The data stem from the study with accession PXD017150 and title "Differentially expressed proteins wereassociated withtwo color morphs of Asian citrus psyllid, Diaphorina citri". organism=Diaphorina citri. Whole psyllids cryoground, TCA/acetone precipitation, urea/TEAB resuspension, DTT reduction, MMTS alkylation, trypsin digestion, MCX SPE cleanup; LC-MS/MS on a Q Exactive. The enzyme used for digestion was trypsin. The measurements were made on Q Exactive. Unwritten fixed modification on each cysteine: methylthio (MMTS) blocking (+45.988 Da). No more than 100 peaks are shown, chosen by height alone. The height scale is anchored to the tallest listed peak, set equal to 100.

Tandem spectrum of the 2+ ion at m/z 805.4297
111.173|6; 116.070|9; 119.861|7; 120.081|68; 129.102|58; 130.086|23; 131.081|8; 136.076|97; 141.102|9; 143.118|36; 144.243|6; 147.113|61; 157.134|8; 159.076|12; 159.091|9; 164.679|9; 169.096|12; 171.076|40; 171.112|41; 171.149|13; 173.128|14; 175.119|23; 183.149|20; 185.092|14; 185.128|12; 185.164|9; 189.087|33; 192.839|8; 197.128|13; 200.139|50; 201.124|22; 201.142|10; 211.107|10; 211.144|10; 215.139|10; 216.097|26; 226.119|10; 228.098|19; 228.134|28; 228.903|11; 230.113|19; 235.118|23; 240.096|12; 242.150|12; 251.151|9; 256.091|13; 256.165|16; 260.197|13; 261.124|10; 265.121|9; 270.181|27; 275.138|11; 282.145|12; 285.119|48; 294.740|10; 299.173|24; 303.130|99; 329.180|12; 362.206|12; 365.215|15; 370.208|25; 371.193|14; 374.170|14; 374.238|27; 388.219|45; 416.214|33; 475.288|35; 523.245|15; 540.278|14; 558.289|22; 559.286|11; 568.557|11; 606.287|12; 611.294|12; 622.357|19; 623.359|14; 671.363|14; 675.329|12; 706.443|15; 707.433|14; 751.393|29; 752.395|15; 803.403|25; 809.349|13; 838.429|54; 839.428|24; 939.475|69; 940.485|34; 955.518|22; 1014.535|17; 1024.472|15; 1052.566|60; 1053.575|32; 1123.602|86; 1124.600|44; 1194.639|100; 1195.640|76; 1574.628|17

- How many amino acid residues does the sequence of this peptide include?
  15 amino acid residues.

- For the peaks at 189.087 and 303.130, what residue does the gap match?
  A residue mass of 114.043, that of asparagine (N), matches the observed gap of 114.043.

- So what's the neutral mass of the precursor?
  The neutral mass is 1608.845 Da, from (m/z − 1.00728) × 2.

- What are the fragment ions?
  120.081 = imm F; 129.102 = y(1)-18; 130.086 = y(1)-17; 147.113 = y(1); 157.134 = internal-IA-28; 171.076 = b(2)-18; 185.128 = internal-IA; 189.087 = b(2); 197.128 = internal-LT-18; 200.139 = internal-NI-28; 201.142 = internal-NI-28 iso1; 215.139 = internal-LT; 216.097 = internal-TN; 228.134 = internal-NI; 256.165 = internal-IAA; 260.197 = y(2); 275.138 = a(3); 285.119 = b(3)-18; 299.173 = internal-NIA; 303.130 = b(3); 329.180 = internal-TNI; 370.208 = internal-NIAA; 374.238 = y(3); 388.219 = a(4); 416.214 = b(4); 475.288 = y(4); 540.278 = b(6)-18; 558.289 = b(6); 622.357 = y(5); 623.359 = y(5) iso1; 671.363 = b(7); 751.393 = y(6); 752.395 = y(6) iso1; 838.429 = y(7); 839.428 = y(7) iso1; 939.475 = y(8); 940.485 = y(8) iso1; 1052.566 = y(9); 1053.575 = y(9) iso1; 1123.602 = y(10); 1124.600 = y(10) iso1; 1194.639 = y(11); 1195.640 = y(11) iso1

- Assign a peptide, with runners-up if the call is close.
  1. STNIAALTSEFTNLK (confident)